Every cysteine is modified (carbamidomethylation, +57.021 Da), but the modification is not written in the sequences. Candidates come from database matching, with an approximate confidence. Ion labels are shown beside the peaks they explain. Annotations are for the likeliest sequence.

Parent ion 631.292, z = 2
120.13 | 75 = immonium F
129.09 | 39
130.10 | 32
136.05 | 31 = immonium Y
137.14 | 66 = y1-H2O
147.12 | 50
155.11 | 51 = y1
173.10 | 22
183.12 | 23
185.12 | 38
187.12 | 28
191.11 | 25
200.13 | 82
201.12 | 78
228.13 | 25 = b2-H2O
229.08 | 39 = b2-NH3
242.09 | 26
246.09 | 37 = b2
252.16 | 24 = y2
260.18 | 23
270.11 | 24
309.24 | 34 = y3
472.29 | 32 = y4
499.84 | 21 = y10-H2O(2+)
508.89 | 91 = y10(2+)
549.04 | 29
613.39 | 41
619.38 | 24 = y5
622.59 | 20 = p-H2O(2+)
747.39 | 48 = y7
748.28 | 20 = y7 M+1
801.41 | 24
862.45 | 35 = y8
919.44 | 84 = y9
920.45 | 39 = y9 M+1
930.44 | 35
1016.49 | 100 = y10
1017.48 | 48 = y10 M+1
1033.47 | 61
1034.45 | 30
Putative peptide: MNPGDGAFYGPK(+8), near certain
Theoretical neutral mass: 1260.5689 Da
Matched intensity: 57%
Protein's organism: Homo sapiens
Neutral mass: 1260.569 Da

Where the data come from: The sample is from Homo sapiens. The spectra were recorded on Orbitrap Fusion. MS2 resolution: low (0.5 m/z tolerance).